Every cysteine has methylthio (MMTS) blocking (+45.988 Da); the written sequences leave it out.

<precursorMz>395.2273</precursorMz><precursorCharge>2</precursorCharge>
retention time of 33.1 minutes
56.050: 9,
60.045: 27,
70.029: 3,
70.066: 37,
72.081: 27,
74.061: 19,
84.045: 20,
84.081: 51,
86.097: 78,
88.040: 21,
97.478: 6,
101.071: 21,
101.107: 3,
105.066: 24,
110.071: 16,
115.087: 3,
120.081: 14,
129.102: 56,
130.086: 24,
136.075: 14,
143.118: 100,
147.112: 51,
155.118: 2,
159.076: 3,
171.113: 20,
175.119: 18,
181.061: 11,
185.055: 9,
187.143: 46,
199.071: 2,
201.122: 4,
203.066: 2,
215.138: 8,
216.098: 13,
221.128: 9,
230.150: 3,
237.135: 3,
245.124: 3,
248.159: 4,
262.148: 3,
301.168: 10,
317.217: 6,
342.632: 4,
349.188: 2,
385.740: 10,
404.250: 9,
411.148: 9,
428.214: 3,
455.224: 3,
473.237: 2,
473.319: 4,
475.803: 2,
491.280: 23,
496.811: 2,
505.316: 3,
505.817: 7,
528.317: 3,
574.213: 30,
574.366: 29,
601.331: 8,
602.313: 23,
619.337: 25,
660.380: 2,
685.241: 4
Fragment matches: 147.11 y1 | 317.22 y3 | 404.25 y4 | 491.28 y5 | 619.34 y6 | 171.11 b2 | 473.24 b5 | 129.10 y1-H2O | 130.09 y1-NH3 | 237.14 y5-H2O^2+ | 601.33 y6-H2O | 602.31 y6-NH3 | 301.17 y6-H2O^2+ | 455.22 b5-H2O | 143.12 a2 | 60.05 imm S | 84.05 imm Q-NH3 | 84.08 imm K-NH3 | 86.10 imm L/I | 101.07 imm Q | 101.11 imm K
Suggested sequence: GLQSSGIK
Match confidence: near certain
Molecular formula: C33H60N10O12
Calculated monoisotopic mass: 788.4392 Da
Mass error: +1.0 ppm
Explained intensity: 56%
Backbone bonds with an ion: 5 of 7
From protein: Lipid droplet hydrolase 1 (LDH1, P38139)
Position in protein: 246-253
Protein's organism: Saccharomyces cerevisiae
Measured neutral mass: 788.440 Da
Residues the ladder does not order: G1-L2, G6-I7

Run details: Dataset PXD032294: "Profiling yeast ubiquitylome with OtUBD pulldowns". Source organism: Saccharomyces cerevisiae. The sample: material: whole cell lysate, affinity pulldown eluate; medium: YPD; time: mid-exponential phase. Peptides were produced with trypsin as the protease. The data come from Q Exactive.